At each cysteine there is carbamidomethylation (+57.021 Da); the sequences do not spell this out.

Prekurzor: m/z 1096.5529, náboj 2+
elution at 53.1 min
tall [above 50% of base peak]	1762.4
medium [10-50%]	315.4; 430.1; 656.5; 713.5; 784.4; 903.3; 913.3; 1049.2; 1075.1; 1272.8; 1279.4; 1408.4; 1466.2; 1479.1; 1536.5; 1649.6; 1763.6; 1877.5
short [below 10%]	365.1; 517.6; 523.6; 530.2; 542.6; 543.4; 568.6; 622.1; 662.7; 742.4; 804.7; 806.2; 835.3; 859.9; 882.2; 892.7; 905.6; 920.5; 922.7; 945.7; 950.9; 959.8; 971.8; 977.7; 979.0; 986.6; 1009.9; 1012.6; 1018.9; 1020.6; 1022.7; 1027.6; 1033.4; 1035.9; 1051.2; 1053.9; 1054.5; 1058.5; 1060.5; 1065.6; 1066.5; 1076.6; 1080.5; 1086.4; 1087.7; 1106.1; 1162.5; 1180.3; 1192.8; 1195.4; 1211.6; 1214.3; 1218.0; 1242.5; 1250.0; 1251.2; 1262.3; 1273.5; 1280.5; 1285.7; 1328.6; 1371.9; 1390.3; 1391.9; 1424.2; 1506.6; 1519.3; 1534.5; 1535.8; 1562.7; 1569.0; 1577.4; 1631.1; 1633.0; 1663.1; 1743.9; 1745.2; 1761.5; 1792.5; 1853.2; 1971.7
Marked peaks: 430.1 y4+, 543.4 y5+, 656.5 y6+, 713.5 y7+, 784.4 y8+, 913.3 y9+, 1012.6 y10+, 1534.5 y14+, 1049.2 b9+, 1180.3 b10+, 1279.4 b11+, 1408.4 b12+, 1536.5 b14+, 1649.6 b15+, 1762.4 b16+, 1877.5 b17+, 903.3 b8-NH3+, 1162.5 b10-H2O+, 1262.3 b11-NH3+, 1280.5 b11+ M+1, 1763.6 b16+ M+1
ID: NALTEEYVEMVEAGILDPAK
Assignment confidence: 0.90
Mods: none
Calculated monoisotopic mass: 2191.0719 Da
Share of listed intensity explained: 51%
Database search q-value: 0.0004
Source protein: Chaperonin GroEL (groL, A0A136WF42)
Protein positions: 478-497
Precursor neutral mass: 2191.091 Da
Stretches of unproven order: N1-E6, Y7-E9, P18-K20

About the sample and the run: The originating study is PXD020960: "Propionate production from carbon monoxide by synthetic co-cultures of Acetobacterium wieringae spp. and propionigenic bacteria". Organisms in this study: Acetobacterium wieringae and Anaerotignum neopropionicum DSM 3847. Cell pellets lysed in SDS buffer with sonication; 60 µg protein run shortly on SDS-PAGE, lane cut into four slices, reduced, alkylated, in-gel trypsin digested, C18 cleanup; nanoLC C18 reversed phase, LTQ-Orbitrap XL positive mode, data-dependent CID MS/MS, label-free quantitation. Sample details: strain: Acetobacterium wieringae strain JM + Anaerotignum neopropionicum DSM 3847; material: cell pellet; treatment: carbon monoxide with 20 mM acetate; medium: basal medium with 1 mM formate, 0.1 g/L yeast extract, 20 mM acetate, CO/N2/CO2 (50:30:20) headspace; time: day 15; extract: SDS lysate, in-gel trypsin digest; fraction: gel slice 2. Digest: trypsin. The method of fragmentation was CID. Fragments were measured at unit resolution, so match them within 0.5 m/z.